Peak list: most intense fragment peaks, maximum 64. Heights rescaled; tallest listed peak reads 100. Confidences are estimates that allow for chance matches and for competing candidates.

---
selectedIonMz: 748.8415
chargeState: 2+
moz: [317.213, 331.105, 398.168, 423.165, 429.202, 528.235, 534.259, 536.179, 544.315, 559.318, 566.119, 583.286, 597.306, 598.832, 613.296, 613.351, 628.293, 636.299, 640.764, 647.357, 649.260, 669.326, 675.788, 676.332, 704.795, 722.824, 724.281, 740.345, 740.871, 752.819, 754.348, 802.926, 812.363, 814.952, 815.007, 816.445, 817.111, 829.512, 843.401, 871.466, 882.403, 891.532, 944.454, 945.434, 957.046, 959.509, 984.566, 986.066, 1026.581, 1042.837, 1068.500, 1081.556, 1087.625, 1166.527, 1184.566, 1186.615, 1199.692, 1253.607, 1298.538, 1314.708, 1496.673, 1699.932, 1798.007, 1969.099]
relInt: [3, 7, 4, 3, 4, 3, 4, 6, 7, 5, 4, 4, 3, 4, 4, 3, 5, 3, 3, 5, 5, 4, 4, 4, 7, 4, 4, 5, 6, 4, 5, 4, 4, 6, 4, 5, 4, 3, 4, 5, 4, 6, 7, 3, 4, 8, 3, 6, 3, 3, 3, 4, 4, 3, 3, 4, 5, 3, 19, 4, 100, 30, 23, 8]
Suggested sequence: VVDDWANDGWGLK with a sodium ion in place of a proton (+21.982 Da) (unlocalised) 40%
Precursor neutral mass: 1495.668 Da
Assigned peaks:
* 317.213 = y3
* 429.202 = b4
* 640.764 = y11-18^2+
* 882.403 = y8
* 1068.500 = y9
* 1298.538 = y11
* 1496.673 = precursor

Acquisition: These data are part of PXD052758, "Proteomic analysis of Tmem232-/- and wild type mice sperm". Organism: Mus musculus. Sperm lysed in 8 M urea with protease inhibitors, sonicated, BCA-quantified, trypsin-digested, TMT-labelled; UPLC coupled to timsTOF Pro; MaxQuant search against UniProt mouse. The enzyme used for digestion was trypsin. These spectra were measured on timsTOF Pro. Multiply charged fragments may be listed at their singly charged m/z, since the data were charge-deconvoluted.